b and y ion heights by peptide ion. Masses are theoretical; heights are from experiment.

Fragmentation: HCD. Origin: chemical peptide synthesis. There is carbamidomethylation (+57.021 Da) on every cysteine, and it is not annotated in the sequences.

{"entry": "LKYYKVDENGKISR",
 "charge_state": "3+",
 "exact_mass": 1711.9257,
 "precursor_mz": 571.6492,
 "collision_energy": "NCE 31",
 "mzs": [736.381,573.317,654.849,242.186,918.464,375.235,1017.532,560.352,800.428,280.679,405.250,175.119,605.809,803.437,262.151,509.270,402.222,674.394,910.503,1145.627,337.701,459.736,503.330,568.313,455.755,726.398],
 "intensities": [100,35,35,23,18,16,15,14,13,12,12,10,8,8,7,7,6,6,5,5,4,4,4,3,2,1],
 "assignment": ["y12^2","y10^2","y11^2","b2","y8","y3","y9","y5","y13^2","y5^2","b3","y1","b10^2","y7","y2","y9^2","y7^2","y6","b7","y10","y6^2","y8^2","y4","b4","b7^2","b12^2"]}

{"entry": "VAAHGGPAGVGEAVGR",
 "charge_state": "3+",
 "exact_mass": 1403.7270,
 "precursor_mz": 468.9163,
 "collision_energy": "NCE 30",
 "mzs": [588.310,718.363,402.246,331.209,531.289,232.140,493.252,817.432,661.342,744.400,874.453,359.685,379.209,175.119,436.230,590.305,687.378,171.113,294.659,409.219,437.730,653.337,344.193,815.437],
 "intensities": [100,68,45,16,16,11,10,9,8,7,5,4,4,3,3,3,3,2,2,2,2,2,1,1],
 "assignment": ["y6","b9","y4","y3","y5","y2","b6","b10","b8","y8","b11","b9^2","b4","y1","b5","b7","y7","b2","y6^2","b10^2","b11^2","y15^2","y7^2","y9"]}

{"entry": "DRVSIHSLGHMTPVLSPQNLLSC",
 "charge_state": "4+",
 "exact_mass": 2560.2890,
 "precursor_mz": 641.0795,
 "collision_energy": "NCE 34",
 "mzs": [179.048,266.081,765.896,667.835,865.954,822.438,551.791,617.311,728.385,379.165,445.559,577.638,708.379,477.910,510.933,609.989,690.690,978.510,1035.531,571.320,716.362,965.516,354.693,398.209,483.262,548.628,652.676,831.403,908.495,914.480],
 "intensities": [100,92,31,27,23,21,20,9,8,7,7,7,7,6,6,5,5,5,5,4,4,4,3,3,3,3,3,3,3,2],
 "assignment": ["y1","y2","b14^2","b12^2","b16^2","b15^2","b10^2","b11^2","b20^3","y3","b12^3","b16^3","b6","b13^3","b14^3","b17^3","b19^3","b18^2","b19^2","b5","b13^2","b9","b6^2","b7^2","b9^2","b15^3","b18^3","y7","b8","b17^2"]}

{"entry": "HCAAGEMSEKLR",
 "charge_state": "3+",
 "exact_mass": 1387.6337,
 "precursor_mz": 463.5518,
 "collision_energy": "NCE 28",
 "mzs": [632.373,626.235,382.210,546.279,545.341,298.097,316.690,416.298,497.193,626.295,763.413,440.171,510.761,475.242,288.203,175.119,757.276,949.477,369.134,1020.514,208.653,313.621,446.731,422.657,892.456,220.589,249.100,607.768,844.308,973.350,273.174,379.141],
 "intensities": [100,76,60,48,41,40,35,35,35,35,28,20,20,18,17,16,15,12,11,11,6,5,5,4,4,3,3,3,3,3,2,2],
 "assignment": ["y5","b6","y6^2","y10^2","y4","b2","y5^2","y3","b5","y11^2","y6","b4","y9^2","y8^2","y2","y1","b7","y8","b3","y9","y3^2","b6^2","y7^2","b8^2","y7","b4^2","b5^2","b11^2","b8","b9","y4^2","b7^2"]}

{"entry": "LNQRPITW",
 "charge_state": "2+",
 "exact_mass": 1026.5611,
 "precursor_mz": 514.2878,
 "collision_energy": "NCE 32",
 "mzs": [205.097,914.484,823.478,800.441,306.145,722.431,512.294,672.383,228.134,609.347],
 "intensities": [100,83,78,75,74,60,40,22,21,21],
 "assignment": ["y1","y7","b7","y6","y2","b6","b4","y5","b2","b5"]}